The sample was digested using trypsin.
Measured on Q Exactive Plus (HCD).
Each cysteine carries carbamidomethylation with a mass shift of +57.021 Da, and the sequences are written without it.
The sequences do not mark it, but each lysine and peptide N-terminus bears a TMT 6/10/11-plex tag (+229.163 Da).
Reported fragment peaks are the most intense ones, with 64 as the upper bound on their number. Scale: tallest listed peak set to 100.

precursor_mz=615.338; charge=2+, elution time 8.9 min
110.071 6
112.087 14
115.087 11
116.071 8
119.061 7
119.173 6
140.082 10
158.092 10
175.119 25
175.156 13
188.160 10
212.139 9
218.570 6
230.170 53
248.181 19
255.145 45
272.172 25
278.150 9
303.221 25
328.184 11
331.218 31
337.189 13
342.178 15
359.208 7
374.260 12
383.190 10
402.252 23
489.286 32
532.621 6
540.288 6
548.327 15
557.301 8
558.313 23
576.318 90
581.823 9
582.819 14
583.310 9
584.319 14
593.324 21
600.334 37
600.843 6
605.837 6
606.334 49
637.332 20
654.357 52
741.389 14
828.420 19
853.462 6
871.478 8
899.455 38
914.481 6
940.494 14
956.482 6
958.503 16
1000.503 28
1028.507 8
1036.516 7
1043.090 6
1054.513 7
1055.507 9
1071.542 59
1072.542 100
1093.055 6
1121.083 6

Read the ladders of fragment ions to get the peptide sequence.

Precursor at m/z 615.338 and 2+, hence neutral mass 1228.661 Da.

y fragments, read from the C-terminus, starting with one water and one proton (19.018):
y1 175.119: +156.101 = R
y2 272.172: +97.053 = P
y3 359.208: +87.036 = S
y5 557.301: +198.093 = a gap that fits P + T (order open)
y6 654.357: +97.056 = P
y7 741.389: +87.032 = S
y8 828.420: +87.031 = S
y9 899.455: +71.035 = A
MH+ - last y ion: 330.21 = T with the terminal +229.16

Take a proton (1.007) as the start and read the b series from the N-terminus:
b1 331.218: +330.211 = T with the terminal +229.16
b2 402.252: +71.034 = A
b3 489.286: +87.034 = S
b4 576.318: +87.032 = S
b ion 871.478: +295.160 = an unresolved gap
b ion 958.503: +87.025 = S
From the last b ion to the whole peptide (MH+, less water): 253.16 = a gap that fits P + R (order open)

The steps fix TASSP[198.093 Da]SPR, where a mass stands for residues that they leave open.

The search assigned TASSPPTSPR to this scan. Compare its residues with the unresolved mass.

Gap 198.093 -> PT (198.100)
Calculated mass 1228.661 Da; observed 1228.661 Da.

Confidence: 99%
Matched peaks: 112.087: imm R-NH3; 158.092: y1-NH3; 175.119: y1; 230.170: whole tag; 255.145: y2-NH3; 272.172: y2; 303.221: a1; 331.218: b1; 342.178: y3-NH3; 359.208: y3; 374.260: a2; 383.190: int. SPPT; 402.252: b2; 489.286: b3; 548.327: a4; 557.301: y5; 558.313: b4-H2O; 576.318: b4; 606.334: parent-H2O²⁺; 637.332: y6-NH3; 654.357: y6; 741.389: y7; 828.420: y8; 853.462: b7-H2O; 871.478: b7; 899.455: y9; 940.494: b8-H2O; 958.503: b8